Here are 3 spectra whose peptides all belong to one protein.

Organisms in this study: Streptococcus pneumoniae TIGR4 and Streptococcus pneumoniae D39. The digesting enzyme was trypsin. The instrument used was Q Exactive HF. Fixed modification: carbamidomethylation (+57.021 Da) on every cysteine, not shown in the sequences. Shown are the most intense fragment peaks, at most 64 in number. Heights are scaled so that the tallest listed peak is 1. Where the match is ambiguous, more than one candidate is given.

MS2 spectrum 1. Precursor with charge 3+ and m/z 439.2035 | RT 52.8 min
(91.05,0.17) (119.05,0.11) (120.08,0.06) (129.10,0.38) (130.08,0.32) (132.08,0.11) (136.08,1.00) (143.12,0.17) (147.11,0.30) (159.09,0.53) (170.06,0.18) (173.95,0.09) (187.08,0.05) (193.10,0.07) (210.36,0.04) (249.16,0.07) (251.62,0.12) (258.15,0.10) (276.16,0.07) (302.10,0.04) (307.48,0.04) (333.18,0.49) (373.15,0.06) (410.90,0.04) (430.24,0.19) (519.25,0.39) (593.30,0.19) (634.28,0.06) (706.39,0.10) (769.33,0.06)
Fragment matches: 120.08: F immonium, 129.10: y1-H2O, 130.08: b2-NH3^2+, 136.08: Y immonium, 147.11: y1, 159.09: W immonium, 251.62: y4-NH3^2+, 258.15: y2-H2O, 276.16: y2, 302.10: int(GED), 333.18: y3, 519.25: y4, 634.28: b6
Best candidate: KFGEDGYWGEK
Confidence in the match: high

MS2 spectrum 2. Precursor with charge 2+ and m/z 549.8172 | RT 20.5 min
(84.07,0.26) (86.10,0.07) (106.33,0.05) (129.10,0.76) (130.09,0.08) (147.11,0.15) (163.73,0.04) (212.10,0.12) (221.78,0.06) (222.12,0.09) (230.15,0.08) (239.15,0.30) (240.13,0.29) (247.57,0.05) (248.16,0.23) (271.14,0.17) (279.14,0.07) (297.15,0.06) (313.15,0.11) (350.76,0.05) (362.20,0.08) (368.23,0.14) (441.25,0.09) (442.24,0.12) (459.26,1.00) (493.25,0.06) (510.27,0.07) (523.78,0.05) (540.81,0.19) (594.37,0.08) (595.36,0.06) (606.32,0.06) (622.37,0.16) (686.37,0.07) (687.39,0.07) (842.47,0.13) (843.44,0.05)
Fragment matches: 86.10: L/I immonium, 129.10: y1-H2O, 130.09: y1-NH3, 147.11: y1, 212.10: int(PN), 230.15: y2-H2O, 239.15: b2-H2O, 240.13: b2-NH3, 248.16: y2, 271.14: int(GVN), 297.15: b3-NH3, 313.15: int(PNT), 362.20: y3, 441.25: y4-H2O, 442.24: y4-NH3, 459.26: y4, 510.27: b5-NH3, 540.81: precursor-H2O^2+, 622.37: b6-H2O, 686.37: y6, 842.47: y8
Best candidate: QKGVNIPNTK
Confidence in the match: high

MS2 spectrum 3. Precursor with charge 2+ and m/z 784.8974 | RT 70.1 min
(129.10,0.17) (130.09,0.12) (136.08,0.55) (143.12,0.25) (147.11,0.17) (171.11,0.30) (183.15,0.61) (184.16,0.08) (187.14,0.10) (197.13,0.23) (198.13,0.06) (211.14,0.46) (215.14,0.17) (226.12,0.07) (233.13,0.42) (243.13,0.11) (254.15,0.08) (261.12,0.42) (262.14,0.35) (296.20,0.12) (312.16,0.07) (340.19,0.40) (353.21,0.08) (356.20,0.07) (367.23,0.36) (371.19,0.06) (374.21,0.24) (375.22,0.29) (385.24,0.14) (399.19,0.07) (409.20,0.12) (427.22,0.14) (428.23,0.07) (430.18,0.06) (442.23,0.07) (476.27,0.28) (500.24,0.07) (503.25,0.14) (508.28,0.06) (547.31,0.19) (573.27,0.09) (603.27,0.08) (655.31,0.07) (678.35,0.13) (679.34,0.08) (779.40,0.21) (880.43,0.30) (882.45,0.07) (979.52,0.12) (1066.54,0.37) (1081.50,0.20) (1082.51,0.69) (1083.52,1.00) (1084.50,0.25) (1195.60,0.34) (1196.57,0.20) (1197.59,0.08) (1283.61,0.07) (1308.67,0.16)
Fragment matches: 129.10: y1-H2O, 130.09: y1-NH3, 136.08: Y immonium, 147.11: y1, 233.13: a2, 261.12: b2, 262.14: y2, 340.19: int(PLE), 356.20: b3-H2O, 374.21: b3, 375.22: y3, 427.22: int(PLES), 476.27: y4, 503.25: b4, 547.31: y5, 678.35: y6, 779.40: y7, 880.43: y8, 979.52: y9, 1066.54: y10, 1195.60: y11, 1308.67: y12
Best candidate: YPLESVTTMATIDK
Confidence in the match: high

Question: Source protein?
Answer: Pyruvate kinase (pyk, A0A0H2ZQE0, Streptococcus pneumoniae).

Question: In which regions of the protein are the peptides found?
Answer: KFGEDGYWGEK (22-32), QKGVNIPNTK (183-192), YPLESVTTMATIDK (348-361).

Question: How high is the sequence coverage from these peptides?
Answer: 7% coverage, from 35 of 501 residues.